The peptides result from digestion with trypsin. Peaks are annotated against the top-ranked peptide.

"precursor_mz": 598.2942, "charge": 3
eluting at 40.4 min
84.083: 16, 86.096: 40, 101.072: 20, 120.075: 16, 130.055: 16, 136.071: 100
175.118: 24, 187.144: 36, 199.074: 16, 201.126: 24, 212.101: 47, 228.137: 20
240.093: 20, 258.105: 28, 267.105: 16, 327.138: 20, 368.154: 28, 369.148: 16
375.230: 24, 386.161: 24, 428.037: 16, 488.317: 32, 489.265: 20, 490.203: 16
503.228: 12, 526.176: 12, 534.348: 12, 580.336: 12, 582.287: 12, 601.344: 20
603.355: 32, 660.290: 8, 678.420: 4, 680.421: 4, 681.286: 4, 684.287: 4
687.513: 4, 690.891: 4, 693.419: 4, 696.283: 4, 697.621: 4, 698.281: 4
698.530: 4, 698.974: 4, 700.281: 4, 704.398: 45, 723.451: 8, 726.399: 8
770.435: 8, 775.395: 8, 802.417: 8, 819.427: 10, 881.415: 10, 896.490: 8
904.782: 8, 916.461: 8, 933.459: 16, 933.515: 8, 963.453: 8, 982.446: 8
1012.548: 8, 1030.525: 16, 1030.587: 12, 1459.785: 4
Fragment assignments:
| m/z | ion |
|---|---|
| 86.096 | Imm-L/I |
| 101.072 | Imm-Q |
| 175.118 | y1 |
| 187.144 | a2 |
| 368.154 | internal-QEQ-H2O |
| 375.230 | y3 |
| 386.161 | internal-QEQ |
| 488.317 | y4 |
| 503.228 | internal-QYPN |
| 582.287 | b5-H2O |
| 603.355 | y5 |
| 704.398 | y6 |
| 802.417 | y7-NH3 |
| 819.427 | y7 |
| 916.461 | y8-NH3 |
| 933.459 | y8 |
| 1030.525 | y9 |
Suggested sequence: TLQEQYPNDTDLLSR
Posterior probability: 0.99
Modifications: none; Elemental formula: C76H121N21O29; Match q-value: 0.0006; Precursor neutral mass: 1791.861 Da; Order not fixed by the main ion series: T1-Y6, L13-S14